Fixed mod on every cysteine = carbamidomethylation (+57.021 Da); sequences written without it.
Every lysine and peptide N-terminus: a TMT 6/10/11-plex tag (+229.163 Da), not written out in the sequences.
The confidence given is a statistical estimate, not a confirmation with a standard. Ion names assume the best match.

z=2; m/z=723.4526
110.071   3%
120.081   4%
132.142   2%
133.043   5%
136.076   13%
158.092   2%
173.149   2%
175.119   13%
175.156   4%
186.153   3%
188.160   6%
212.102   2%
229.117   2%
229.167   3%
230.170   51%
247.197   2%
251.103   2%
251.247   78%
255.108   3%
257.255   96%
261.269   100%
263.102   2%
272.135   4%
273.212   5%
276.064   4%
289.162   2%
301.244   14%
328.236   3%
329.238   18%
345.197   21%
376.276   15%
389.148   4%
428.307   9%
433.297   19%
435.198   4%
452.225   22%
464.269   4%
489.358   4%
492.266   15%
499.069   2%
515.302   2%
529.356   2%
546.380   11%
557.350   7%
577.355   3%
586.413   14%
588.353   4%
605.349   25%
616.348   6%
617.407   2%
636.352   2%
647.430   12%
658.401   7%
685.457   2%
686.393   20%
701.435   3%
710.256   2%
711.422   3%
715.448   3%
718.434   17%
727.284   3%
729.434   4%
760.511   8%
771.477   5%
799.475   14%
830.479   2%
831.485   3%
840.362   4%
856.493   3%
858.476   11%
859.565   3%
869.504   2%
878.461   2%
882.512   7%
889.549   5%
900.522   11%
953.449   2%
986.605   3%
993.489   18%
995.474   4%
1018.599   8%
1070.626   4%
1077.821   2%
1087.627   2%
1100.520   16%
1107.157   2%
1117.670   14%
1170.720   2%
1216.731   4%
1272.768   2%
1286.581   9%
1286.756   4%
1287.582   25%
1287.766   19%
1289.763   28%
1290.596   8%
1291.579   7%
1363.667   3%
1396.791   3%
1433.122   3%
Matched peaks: y1 +K (376.276), y2 +G (433.297), y3 +I (546.380), y4 +T (647.430), y5 +L (760.511), y6 +E (889.549), y7 +E (1018.599), y8 +V (1117.670), b1 +V (329.238), b2 +V (428.307), b3 +E (557.350), b4 +E (686.393), b5 +L (799.475), b6 +T (900.522), b8 +IG (1070.626), b6-H2O (882.512), a1 (301.244), a3 (529.356), a4 (658.401), a5 (771.477), cleaved tag (230.170)
First choice: VVEELTIGK, high
Modifications: only the fixed ones | Formula: C60[13C]8H118N12[15N]2O19 | Backbone bonds with an ion: 8 of 8 | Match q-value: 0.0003 | Neutral mass: 1444.891 Da | Order taken from the database: none

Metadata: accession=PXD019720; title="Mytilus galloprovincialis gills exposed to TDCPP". Sampled organism(s): Mytilus galloprovincialis. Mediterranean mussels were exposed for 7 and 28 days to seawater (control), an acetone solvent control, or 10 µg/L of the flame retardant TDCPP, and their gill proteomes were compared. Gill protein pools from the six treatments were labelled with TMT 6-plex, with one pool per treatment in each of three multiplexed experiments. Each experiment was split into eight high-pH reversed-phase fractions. The sample: run type: fraction series; material: gills; mixed conditions: control, solvent control (acetone) and TDCPP 10 µg/L at 7 and 28 days; extract: high pH reversed-phase peptide fraction; fraction: fraction 4. The digest was prepared with trypsin. What were the spectra measured on? LTQ Orbitrap Elite.